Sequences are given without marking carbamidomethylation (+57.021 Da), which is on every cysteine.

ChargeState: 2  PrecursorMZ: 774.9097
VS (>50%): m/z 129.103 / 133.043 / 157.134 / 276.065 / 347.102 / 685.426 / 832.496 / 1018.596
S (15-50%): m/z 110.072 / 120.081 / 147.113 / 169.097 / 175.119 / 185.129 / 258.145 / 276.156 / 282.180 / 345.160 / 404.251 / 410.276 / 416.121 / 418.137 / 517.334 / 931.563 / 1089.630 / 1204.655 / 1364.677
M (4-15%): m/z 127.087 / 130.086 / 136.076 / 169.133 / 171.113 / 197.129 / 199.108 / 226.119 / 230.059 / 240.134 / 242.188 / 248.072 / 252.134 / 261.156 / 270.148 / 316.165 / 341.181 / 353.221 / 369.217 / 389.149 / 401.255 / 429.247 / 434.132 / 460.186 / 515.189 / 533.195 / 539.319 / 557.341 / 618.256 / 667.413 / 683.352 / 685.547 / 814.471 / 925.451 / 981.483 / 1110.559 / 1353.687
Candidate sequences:
1. AICDASVFPAIKEK (99%)
Modifications: only the fixed ones; Chemical formula: C69H113N17O21S; Calculated mass: 1547.8018 Da; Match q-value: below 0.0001; Neutral mass: 1547.805 Da
Fragment annotation:
147.113	y1+
276.156	y2+
404.251	y3+
517.334	y4+
685.426	y6+
832.496	y7+
931.563	y8+
1018.596	y9+
1089.630	y10+
1204.655	y11+
185.129	b2+
345.160	b3+
460.186	b4+
618.256	b6+
129.103	y1-H2O+
130.086	y1-NH3+
258.145	y2-H2O+
667.413	y6-H2O+
157.134	a2+
169.097	int. PA
242.188	int. IK
248.072	int. CD-CO
276.065	int. CD
282.180	int. PAI
316.165	int. FPA
347.102	int. CDA
389.149	int. ICD
410.276	int. PAIK
429.247	int. FPAI
434.132	int. CDAS
539.319	int. PAIKE
120.081	Imm-F
133.043	Imm-C(cam)

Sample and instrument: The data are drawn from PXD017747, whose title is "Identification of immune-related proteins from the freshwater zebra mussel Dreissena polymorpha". In terms of species, the sample is from Dreissena polymorpha. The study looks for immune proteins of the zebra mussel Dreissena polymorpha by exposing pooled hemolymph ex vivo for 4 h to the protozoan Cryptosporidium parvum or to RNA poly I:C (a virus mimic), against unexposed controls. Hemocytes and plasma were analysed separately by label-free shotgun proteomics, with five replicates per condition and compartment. The proteins underwent trypsin digestion. Data acquired on Q Exactive HF.